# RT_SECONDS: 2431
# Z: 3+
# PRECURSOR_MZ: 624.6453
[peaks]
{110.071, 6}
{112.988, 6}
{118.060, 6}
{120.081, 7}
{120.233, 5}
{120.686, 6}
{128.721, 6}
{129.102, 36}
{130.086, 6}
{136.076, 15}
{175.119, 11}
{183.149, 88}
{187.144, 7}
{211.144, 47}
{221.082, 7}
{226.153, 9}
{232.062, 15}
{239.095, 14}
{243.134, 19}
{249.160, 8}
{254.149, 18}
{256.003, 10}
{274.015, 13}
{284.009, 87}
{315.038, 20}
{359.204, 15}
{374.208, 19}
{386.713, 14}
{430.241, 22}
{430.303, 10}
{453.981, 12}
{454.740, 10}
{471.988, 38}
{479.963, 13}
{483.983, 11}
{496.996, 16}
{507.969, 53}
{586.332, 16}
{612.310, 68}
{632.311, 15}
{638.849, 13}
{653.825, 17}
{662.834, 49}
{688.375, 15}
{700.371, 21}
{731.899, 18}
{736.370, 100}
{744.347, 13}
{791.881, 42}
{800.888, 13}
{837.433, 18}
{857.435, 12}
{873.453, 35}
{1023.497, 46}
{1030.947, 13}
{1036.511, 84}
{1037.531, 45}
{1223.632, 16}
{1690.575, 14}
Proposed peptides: {"GTIEFTSIDAHNGVAPSR": "99%"}
Modified residues: none; Chemical formula: C80H126N24O28; Monoisotopic mass: 1870.9173 Da; Intensity explained: 36%; From protein: Serine/threonine-protein kinase VRK1 (VRK1, Q99986); Protein's organism: Homo sapiens; Precursor neutral mass: 1870.914 Da
Annotated peaks: y1 at 175.119, y3 at 359.204, y4 at 430.241, y6 at 586.332, y7 at 700.371, y8 at 837.433, y9²⁺ at 454.740, y10 at 1023.497, y12²⁺ at 612.310, y13²⁺ at 662.834, y14²⁺ at 736.370, y15²⁺ at 800.888, y16²⁺ at 857.435, y13-H2O²⁺ at 653.825, y15-H2O²⁺ at 791.881, b3-H2O at 254.149, imm H at 110.071, imm F at 120.081

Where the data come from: Sample origin: Homo sapiens. Note that fragmentation was by HCD.